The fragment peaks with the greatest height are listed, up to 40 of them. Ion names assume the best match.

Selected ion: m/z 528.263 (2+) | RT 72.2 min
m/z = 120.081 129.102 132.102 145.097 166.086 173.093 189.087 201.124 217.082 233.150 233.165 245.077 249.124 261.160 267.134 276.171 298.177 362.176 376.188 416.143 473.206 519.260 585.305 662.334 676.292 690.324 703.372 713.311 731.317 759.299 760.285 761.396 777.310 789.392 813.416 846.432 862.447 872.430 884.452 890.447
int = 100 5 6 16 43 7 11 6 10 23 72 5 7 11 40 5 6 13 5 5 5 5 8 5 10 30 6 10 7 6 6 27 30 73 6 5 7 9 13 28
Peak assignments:
166.086 → y1 +F
267.134 → y2 +T
217.082 → b2 +SE
690.324 → b6
789.392 → b7 +V
890.447 → b8 +T
249.124 → y2-H2O
872.430 → b8-H2O
189.087 → a2
662.334 → a6
761.396 → a7
862.447 → a8
519.260 → p-H2O²⁺
201.124 → internal VT
120.081 → imm(F)
Candidate peptides:
  SESRMVVTF - 99%
Modified residues: none
Share of listed intensity explained: 58%
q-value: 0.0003
Protein: General transcription factor II-I (GTF2I, P78347)
Residues: 17-25
Protein's organism: Homo sapiens
Order taken from the database: S1-E2, S3-V6

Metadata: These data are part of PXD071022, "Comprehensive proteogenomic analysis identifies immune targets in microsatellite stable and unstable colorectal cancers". The sample was sourced from Homo sapiens. Experimental condition: material: primary tumor tissue (large intestine); clinical group: colorectal adenocarcinoma; extract: HLA class I peptides (W6/32 immunoprecipitation). The spectra come from peptides that were not subjected to protease digestion. Acquisition was done on Orbitrap Ascend.